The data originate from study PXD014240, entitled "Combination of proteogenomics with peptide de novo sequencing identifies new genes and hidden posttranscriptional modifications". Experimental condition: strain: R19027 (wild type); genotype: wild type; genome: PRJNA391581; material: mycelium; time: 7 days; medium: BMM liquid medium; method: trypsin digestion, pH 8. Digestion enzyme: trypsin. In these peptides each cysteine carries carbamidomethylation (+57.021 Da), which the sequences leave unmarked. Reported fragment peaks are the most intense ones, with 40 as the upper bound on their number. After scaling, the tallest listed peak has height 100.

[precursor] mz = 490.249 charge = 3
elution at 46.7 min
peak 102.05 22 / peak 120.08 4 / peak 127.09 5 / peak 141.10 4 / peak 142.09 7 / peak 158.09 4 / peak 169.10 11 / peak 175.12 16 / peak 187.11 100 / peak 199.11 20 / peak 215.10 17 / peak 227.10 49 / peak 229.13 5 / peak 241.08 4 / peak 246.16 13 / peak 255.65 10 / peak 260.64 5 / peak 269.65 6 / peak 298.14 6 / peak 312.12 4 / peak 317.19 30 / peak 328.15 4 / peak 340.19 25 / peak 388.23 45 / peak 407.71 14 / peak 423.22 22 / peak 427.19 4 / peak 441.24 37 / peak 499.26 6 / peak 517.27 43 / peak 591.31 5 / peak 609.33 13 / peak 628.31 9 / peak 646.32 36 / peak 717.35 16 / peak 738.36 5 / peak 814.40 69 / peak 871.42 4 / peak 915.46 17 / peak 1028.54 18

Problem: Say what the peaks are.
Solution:
175.12 → y1 +R
246.16 → y2 +A
317.19 → y3 +A
388.23 → y4 +A
517.27 → y5 +E
646.32 → y6 +E
717.35 → y7 +A
814.40 → y8 +P
407.71 → y8^2+
915.46 → y9 +T
1028.54 → y10 +L
215.10 → b2 +DV
158.09 → y1-17
229.13 → y2-17
499.26 → y5-18
628.31 → y6-18
187.11 → a2
141.10 → PA-28 internal
169.10 → PA internal
199.11 → TP internal
227.10 → PE internal
298.14 → PAE internal
340.19 → PEL internal
427.19 → PAEE internal
441.24 → PELT internal
609.33 → PELTPA internal

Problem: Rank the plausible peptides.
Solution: DVPELTPAEEAAAR
Chance of being right: 99%

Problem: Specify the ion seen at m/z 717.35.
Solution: Ion: y7. m/z: 717.35. Corresponds to the last 7 residues (AEEAAAR), charge 1+.

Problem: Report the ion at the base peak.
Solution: The ion a2 accounts for m/z 187.11: the first 2 residues (DV), charge 1+, minus CO.